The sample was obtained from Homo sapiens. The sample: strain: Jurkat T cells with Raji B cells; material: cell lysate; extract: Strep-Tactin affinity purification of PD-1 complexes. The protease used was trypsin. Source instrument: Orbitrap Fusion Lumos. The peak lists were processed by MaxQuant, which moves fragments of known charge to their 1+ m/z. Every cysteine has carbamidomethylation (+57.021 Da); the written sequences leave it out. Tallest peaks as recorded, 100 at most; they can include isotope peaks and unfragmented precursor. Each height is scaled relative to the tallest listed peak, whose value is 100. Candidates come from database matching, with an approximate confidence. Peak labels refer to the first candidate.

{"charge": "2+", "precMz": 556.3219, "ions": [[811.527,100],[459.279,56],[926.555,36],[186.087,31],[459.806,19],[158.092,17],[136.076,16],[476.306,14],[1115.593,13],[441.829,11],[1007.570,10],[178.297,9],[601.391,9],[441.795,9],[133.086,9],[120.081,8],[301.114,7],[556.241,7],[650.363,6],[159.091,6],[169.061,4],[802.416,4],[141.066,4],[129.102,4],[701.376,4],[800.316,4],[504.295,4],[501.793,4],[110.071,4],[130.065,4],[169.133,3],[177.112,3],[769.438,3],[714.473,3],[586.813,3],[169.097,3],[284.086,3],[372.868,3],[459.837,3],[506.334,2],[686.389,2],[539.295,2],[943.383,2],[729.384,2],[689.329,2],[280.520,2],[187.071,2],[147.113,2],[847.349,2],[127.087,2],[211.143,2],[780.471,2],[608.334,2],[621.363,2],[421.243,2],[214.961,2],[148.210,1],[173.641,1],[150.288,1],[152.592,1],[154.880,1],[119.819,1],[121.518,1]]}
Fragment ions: y1 (147.113), y5 (601.391), y6 (714.473), y7 (811.527), y8 (926.555), b2 (186.087), b3 (301.114), y1-H2O (129.102), b2-NH3 (169.061), b3-NH3 (284.086), a2 (158.092), int(AD) (187.071), int(PI) (211.143)
First choice: NADPILIS(+27.99)LK - 0.85
Calculated monoisotopic mass: 1110.6285 Da; Matched intensity: 44%; Cleavages seen: 5 of 9; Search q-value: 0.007; Source protein: Coronin-1C (CORO1C, Q9ULV4); Location: 382-391; Protein's organism: Homo sapiens; Order not shown by the fragments: N1-A2, L6-L9